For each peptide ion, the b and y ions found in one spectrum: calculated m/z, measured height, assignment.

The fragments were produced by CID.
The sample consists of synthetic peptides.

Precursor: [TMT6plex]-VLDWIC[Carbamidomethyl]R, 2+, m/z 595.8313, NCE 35
175.12 20 y1
317.66 70 y4++
329.24 90 b1
335.15 20 y2
431.72 10 y6++
442.32 60 b2
448.23 20 y3
557.35 999 b3
634.31 989 y4
743.43 140 b4
749.34 70 y5
856.51 170 b5
862.42 150 y6
1016.54 70 b6

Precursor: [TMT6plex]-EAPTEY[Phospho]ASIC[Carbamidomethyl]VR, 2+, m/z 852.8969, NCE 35
274.19 50 y2
359.21 689 b1
430.25 919 b2
434.22 390 y3
527.30 40 b3
539.23 30 y8++
547.30 130 y4
589.75 30 y9++
628.35 110 b4
634.33 160 y5
638.28 70 y10++
673.79 80 y11++
705.37 110 y6
757.39 250 b5
948.40 310 y7
1000.42 150 b6
1071.46 180 b7
1077.44 50 y8
1158.49 120 b8
1178.49 190 y9
1271.58 220 b9
1275.54 999 y10
1346.58 480 y11
1431.61 90 b10
1530.67 220 b11

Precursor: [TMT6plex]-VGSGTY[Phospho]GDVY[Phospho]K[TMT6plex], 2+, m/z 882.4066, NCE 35
329.24 60 b1
376.28 60 y1
386.26 40 b2
445.71 10 y5++
473.29 50 b3
530.31 20 b4
619.31 50 y2
631.36 20 b5
718.37 240 y3
833.40 999 y4
874.39 260 b6
890.42 40 y5
931.41 20 b7
1046.44 170 b8
1133.45 20 y6
1145.51 40 b9
1234.50 20 y7
1291.52 40 y8
1378.55 20 y9
1388.54 20 b10
1435.57 50 y10

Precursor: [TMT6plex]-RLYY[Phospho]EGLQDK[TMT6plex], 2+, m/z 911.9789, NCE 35
376.28 859 y1
386.27 190 b1
491.30 90 y2
499.36 40 b2
602.80 20 b7++
619.36 70 y3
662.42 90 b3
724.34 70 b9++
732.45 60 y4
789.47 350 y5
905.45 10 b4
918.51 20 y6
1034.49 290 b5
1091.51 50 b6
1161.54 70 y7
1204.60 100 b7
1324.60 140 y8
1332.66 120 b8
1437.69 260 y9
1447.68 999 b9

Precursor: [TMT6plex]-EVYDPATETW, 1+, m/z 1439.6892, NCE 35
458.28 40 b2
621.34 70 b3
704.33 30 y6
736.37 999 b4
833.42 10 b5
904.46 70 b6
1005.51 50 b7
1134.55 210 b8
1235.60 160 b9

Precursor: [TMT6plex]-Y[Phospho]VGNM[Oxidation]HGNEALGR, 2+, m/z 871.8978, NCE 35
330.18 10 y6++
345.22 120 y3
416.26 310 y4
473.20 360 b1
500.74 20 y9++
514.22 30 b6++
545.30 110 y5
572.27 170 b2
586.27 20 y11++
599.75 40 b8++
629.29 160 b3
635.80 20 y12++
659.35 130 y6
664.27 30 b9++
699.79 130 b10++
716.37 470 y7
743.33 290 b4
756.33 80 b11++
784.84 150 b12++
853.43 999 y8
890.37 90 b5
1000.46 100 y9
1027.43 240 b6
1084.45 60 b7
1114.51 80 y10
1171.53 200 y11
1198.49 60 b8
1270.60 260 y12
1327.53 190 b9
1398.57 90 b10
1511.66 90 b11
1568.68 70 b12

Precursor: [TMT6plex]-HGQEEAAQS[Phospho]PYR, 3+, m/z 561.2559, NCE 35
175.12 30 y1
276.66 120 b3++
338.18 30 y2
341.18 220 b4++
365.65 40 y5++
367.23 70 b1
401.17 80 y6++
405.70 629 b5++
424.25 60 b2
435.24 200 y3
436.69 100 y7++
441.22 999 b6++
476.74 260 b7++
501.21 40 y8++
540.77 370 b8++
552.31 300 b3
602.23 200 y4
624.27 20 b9++
629.76 10 y10++
658.27 10 y11++
681.35 60 b4
730.29 90 y5
754.32 50 b11++
801.33 260 y6
810.39 70 b5
872.37 160 y7
881.43 70 b6
952.47 50 b7
1001.41 30 y8
1130.45 10 y9

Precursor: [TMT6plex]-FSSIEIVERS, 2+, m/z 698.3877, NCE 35
262.15 118 y2
377.24 118 b1
391.19 29 y3
464.27 73 b2
490.26 73 y4
551.30 103 b3
603.35 441 y5
645.87 999 b9++
664.39 162 b4
732.39 88 y6
793.43 588 b5
845.47 59 y7
906.51 397 b6
932.50 118 y8
1005.58 220 b7
1019.54 279 y9
1134.62 176 b8

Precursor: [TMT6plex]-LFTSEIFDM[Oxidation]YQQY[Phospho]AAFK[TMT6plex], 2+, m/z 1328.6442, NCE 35
376.28 40 y1
490.32 70 b2
523.34 130 y2
591.37 90 b3
594.38 130 y3
664.32 10 y8++
665.42 120 y4
678.40 60 b4
807.45 340 b5
908.45 110 y5
920.53 390 b6
925.43 20 y12++
1036.51 20 y6
1067.60 290 b7
1083.99 20 y15++
1157.52 20 y16++
1164.57 90 y7
1182.62 999 b8
1474.66 440 y9
1492.72 110 b10
1589.69 130 y10
1620.78 80 b11
1736.76 170 y11
1748.84 40 b12
1849.84 60 y12
1978.89 10 y13
1991.87 50 b13

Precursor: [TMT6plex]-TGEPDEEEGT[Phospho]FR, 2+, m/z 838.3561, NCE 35
322.19 579 y2
331.22 80 b1
388.24 60 b2
474.18 10 y7++
503.20 20 y3
517.28 539 b3
531.69 10 y8++
560.22 70 y4
614.33 20 b4
644.74 20 y10++
673.25 30 y11++
689.27 110 y5
729.36 999 b5
818.31 60 y6
858.40 220 b6
947.35 180 y7
987.45 330 b7
1062.38 140 y8
1116.49 480 b8
1159.43 280 y9
1173.51 80 b9
1345.49 20 y11
1501.59 90 b11

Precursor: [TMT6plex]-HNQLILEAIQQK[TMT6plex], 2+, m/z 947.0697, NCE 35
367.23 180 b1
376.28 290 y1
474.80 10 b6++
481.27 200 b2
504.33 290 y2
539.32 40 b7++
574.83 30 b8++
586.37 40 y8++
609.33 450 b3
631.38 30 b9++
632.39 470 y3
642.91 10 y9++
695.41 60 b10++
706.94 30 y10++
722.41 729 b4
745.48 370 y4
816.51 739 y5
835.50 999 b5
948.58 90 b6
1058.64 959 y7
1077.63 679 b7
1148.66 460 b8
1171.72 609 y8
1261.75 360 b9
1284.81 320 y9
1389.81 190 b10
1412.87 180 y10
1517.86 150 b11
1526.91 340 y11